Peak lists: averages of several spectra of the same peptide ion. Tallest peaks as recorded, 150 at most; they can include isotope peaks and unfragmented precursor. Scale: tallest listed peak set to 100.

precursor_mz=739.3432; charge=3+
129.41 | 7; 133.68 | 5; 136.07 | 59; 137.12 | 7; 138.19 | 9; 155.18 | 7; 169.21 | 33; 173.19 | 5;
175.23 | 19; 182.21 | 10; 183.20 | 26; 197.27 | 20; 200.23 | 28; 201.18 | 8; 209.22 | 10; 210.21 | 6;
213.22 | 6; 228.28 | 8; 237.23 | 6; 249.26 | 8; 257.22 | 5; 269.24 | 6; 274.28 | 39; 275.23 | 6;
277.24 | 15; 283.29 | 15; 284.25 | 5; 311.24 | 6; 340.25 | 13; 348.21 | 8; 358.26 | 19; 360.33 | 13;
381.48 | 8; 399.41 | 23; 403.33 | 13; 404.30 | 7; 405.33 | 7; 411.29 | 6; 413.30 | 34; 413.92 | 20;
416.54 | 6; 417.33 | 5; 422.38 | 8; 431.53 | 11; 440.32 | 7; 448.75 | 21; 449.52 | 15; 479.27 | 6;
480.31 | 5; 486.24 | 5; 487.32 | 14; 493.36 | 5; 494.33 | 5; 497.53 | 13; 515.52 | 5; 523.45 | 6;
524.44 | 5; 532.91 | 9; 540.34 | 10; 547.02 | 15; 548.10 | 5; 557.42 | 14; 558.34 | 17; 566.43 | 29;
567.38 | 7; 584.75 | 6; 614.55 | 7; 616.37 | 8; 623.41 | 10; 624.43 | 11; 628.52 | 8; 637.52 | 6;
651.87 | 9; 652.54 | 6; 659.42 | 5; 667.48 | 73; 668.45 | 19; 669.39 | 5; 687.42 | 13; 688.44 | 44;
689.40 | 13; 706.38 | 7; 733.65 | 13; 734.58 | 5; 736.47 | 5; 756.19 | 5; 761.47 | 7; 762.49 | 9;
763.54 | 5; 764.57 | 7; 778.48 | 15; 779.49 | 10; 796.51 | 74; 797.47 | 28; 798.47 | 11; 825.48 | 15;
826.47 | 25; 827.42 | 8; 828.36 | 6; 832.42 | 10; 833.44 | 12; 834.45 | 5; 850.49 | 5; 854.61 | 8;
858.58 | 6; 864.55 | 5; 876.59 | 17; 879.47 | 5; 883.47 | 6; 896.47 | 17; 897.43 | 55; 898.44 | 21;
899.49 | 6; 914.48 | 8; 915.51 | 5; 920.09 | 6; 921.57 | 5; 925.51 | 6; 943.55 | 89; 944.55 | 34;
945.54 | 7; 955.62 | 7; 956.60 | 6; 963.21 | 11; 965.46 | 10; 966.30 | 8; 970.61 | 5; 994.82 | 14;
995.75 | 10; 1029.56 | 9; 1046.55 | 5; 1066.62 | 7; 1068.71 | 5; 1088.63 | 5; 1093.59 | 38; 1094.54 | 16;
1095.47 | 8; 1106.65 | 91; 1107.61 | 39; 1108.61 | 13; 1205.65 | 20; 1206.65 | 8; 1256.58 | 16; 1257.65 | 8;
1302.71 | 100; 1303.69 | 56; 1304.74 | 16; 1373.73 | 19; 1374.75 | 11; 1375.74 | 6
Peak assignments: y1+ (175.23), y2+ (274.28), y3+ (403.33), y4+ (566.43), y5+ (667.48), y6+ (796.51), y7+ (943.55), y8+ (1106.65), y9+ (1205.65), y10+ (1302.71), y10++ (651.87), y11+ (1373.73), y11++ (687.42), y15++ (921.57), b2+ (228.28), b6+ (706.38), b8+ (914.48), b11++ (637.52), y6-H2O+ (778.48), y7-H2O+ (925.51), y8-H2O+ (1088.63), b3-NH3+ (358.26), b4-NH3+ (487.32), b5-H2O+ (557.42), b5-NH3+ (558.34), b6-H2O+ (688.44), b7-H2O+ (825.48), b8-H2O+ (896.47), b8-NH3+ (897.43), b9-H2O++ (497.53), b10-H2O++ (547.02), b16-H2O++ (963.21), a2+ (200.23), parent-H2O+++ (733.65), immonium Y (136.07), y4+ isotope (567.38), y5+ isotope (668.45), y6+ isotope (797.47), b8-NH3+ isotope (898.44), b8+ isotope (915.51), y7+ isotope (944.55), y8+ isotope (1107.61), y9+ isotope (1206.65), y10+ isotope (1303.69), y11+ isotope (1374.75)
Top hit: QVM(ox)EAMHAPVYFETYEVR
Assignment confidence: 99%
Competing matches: none found
Modified residues: oxidation on M3; Molecular formula: C99H146N24O30S2; Theoretical neutral mass: 2215.0078 Da; Explained intensity: 55%; Backbone bonds with an ion: 14 of 17

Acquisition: The biological material was derived from Zea mays. Fragmentation: HCD. Fragment m/z values are accurate only to about 0.5.